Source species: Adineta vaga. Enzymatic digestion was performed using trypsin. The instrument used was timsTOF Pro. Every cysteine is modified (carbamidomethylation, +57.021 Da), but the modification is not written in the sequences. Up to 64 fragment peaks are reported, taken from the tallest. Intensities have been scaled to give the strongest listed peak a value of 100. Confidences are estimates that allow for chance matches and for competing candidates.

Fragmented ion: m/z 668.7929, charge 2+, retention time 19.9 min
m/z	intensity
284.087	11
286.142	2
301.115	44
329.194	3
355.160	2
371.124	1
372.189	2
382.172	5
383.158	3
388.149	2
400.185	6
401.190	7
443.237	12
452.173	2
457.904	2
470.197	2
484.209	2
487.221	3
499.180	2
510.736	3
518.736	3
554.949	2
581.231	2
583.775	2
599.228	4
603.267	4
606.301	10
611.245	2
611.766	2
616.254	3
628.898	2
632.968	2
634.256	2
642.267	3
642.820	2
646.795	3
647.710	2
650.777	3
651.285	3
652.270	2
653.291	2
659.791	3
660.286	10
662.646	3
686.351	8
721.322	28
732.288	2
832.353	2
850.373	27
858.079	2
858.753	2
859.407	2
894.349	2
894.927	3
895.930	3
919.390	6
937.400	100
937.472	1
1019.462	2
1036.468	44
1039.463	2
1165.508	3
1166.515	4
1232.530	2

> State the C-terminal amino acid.
Arginine (R)

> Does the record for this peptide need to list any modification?
No, nothing to report.

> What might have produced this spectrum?
NGEVSEDYNGPR
Est. probability: 0.99

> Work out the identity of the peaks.
329.194 (y3); 443.237 (y4); 606.301 (y5); 721.322 (y6); 850.373 (y7); 937.400 (y8); 1036.468 (y9); 518.736 (y9++); 1165.508 (y10); 611.766 (y11++); 301.115 (b3); 400.185 (b4); 487.221 (b5); 616.254 (b6); 894.349 (b8); 832.353 (y7-H2O); 919.390 (y8-H2O); 1019.462 (y9-NH3); 603.267 (y11-NH3++); 284.087 (b3-NH3); 382.172 (b4-H2O); 383.158 (b4-NH3); 470.197 (b5-NH3); 599.228 (b6-NH3); 372.189 (a4); 659.791 (precursor-H2O++); 660.286 (precursor-NH3++); 286.142 (internal GEV); 1166.515 (y10 13C)

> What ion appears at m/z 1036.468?
You are looking at y9 at m/z 1036.468, which corresponds to the last 9 residues (VSEDYNGPR), charge 1+.

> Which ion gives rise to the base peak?
m/z 937.400 is y8: the last 8 residues (SEDYNGPR), charge 1+.

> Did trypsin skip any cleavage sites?
It has none.

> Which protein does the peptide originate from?
Protein disulfide-isomerase (XAT740_LOCUS14194, A0A814IAE3, Adineta ricciae), residues 103 to 114; number of other genes with the same peptide: 6.